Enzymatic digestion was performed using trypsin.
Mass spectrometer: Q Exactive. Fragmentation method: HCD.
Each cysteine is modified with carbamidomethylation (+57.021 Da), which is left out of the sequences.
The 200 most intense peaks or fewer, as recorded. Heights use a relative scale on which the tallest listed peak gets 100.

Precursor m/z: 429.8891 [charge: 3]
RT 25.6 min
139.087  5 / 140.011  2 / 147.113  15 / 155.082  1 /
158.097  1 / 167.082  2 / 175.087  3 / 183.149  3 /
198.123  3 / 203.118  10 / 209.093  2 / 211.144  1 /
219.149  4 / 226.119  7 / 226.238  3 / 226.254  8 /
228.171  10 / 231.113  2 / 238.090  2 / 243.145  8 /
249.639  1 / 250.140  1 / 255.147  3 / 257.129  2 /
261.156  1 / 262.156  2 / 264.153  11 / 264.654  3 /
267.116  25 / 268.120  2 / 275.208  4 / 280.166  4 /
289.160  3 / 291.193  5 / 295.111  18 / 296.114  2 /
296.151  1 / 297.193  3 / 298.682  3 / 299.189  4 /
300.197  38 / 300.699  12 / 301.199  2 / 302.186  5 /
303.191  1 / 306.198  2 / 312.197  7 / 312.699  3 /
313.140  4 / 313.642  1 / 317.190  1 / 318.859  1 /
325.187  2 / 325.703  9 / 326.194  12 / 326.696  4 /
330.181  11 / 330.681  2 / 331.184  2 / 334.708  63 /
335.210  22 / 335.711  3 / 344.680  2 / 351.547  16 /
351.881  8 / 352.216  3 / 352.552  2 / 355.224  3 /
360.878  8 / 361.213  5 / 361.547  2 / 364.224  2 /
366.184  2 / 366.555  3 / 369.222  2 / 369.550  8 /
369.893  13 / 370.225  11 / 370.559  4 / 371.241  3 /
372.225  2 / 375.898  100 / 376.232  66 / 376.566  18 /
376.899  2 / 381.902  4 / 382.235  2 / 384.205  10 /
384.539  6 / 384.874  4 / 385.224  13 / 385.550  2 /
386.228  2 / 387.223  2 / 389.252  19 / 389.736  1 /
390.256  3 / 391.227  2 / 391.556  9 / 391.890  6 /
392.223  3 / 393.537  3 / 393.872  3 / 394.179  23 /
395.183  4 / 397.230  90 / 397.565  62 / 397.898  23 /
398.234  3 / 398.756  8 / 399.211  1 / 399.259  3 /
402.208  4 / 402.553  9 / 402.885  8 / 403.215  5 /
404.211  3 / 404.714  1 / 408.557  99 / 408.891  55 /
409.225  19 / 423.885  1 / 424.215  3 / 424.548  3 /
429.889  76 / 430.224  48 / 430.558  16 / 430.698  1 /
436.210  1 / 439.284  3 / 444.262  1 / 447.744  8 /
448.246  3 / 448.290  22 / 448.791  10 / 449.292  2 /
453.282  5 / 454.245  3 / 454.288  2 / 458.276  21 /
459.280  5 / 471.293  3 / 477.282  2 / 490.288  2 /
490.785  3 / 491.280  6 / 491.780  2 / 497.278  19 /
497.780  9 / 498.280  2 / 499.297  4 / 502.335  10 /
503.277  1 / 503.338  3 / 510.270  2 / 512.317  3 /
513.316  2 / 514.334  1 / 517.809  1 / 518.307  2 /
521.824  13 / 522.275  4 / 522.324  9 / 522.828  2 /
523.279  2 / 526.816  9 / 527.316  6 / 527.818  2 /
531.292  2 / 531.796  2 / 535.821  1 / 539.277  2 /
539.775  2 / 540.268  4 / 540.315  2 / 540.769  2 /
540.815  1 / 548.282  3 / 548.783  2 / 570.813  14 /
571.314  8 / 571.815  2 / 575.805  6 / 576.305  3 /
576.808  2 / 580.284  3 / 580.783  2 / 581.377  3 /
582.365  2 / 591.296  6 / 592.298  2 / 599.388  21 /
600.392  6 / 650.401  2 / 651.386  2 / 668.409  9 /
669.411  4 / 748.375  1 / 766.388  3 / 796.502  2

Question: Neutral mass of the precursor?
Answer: By the relation M = (m/z − 1.00728) × 3, M is 1286.645 Da.

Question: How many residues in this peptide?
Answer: Peptide length = 10 residues.

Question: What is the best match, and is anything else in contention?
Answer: {"M[+15.9949]FVKS[+79.9663]PLNKK": "99%"}

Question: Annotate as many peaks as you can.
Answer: p-CH4SO+++ 408.557, p-H3PO4+++ 397.230, p+++ 429.889, y6-H3PO4++ 334.708, p-H3PO4+++ isotope 397.565, p-CH4SO+++ isotope 408.891, p+++ isotope 430.224, y5++ 300.197, a2 267.116, p-H3PO4+++ 2nd isotope 397.898, b3 394.179, y6-H3PO4++ isotope 335.210, y8-H3PO4++ 448.290, y5 599.388, b4-CH4SO 458.276, p-CH4SO+++ 2nd isotope 409.225, y3 389.252, y8++ 497.278, b2 295.111, p+++ 2nd isotope 430.558, y1 147.113, y9++ 570.813, y9-H3PO4++ 521.824, y5++ isotope 300.699, b3-CH4SO 330.181, y8-H3PO4++ isotope 448.791, int. VK 228.171, y4 502.335, y6-H3PO4 668.409, y8++ isotope 497.780, y9-H3PO4++ isotope 522.324, y7++ 447.744, y7-H3PO4++ 398.756, y9++ isotope 571.314, int. NK 243.145, b5-H3PO4 591.296, y5 isotope 600.392, b4-CH4SO isotope 459.280, int. PLNK 453.282, y2 275.208, b4 522.275, b3 isotope 395.183, y6-H3PO4 isotope 669.411, y3 isotope 390.256, p-NH3+++ 424.215, p-NH3+++ isotope 424.548, y6 766.388, y3-H2O 371.241, y7++ isotope 448.246, y4 isotope 503.338, int. PL-CO 183.149, y7-H3PO4++ isotope 399.259, y6-H3PO4++ 2nd isotope 335.711, p-H3PO4+++ 3rd isotope 398.234, b6-H3PO4++ 344.680, b2-CH4SO 231.113, y3-NH3 372.225, a2 isotope 268.120, b3-CH4SO isotope 331.184, y5++ 2nd isotope 301.199, y9-H3PO4++ 2nd isotope 522.828, b2 isotope 296.114, y7-H3PO4 796.502, a3 366.184, b5-H3PO4 isotope 592.298, int. PLNK isotope 454.288, int. PLN 325.187, b4 isotope 523.279, y5-NH3 582.365, y8++ 2nd isotope 498.280, y9++ 2nd isotope 571.815, y8-H3PO4++ 2nd isotope 449.292, y6-H2O 748.375, b5-H3PO4++ 296.151, int. PL 211.144, p-H2O+++ 423.885

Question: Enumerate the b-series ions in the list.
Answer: b2, b3 and b4.

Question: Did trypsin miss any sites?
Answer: The chain stayed uncut after K4 and K9, which makes 2.

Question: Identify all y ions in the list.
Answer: y1, y2, y3, y4, y5, y6, y7, y8 and y9.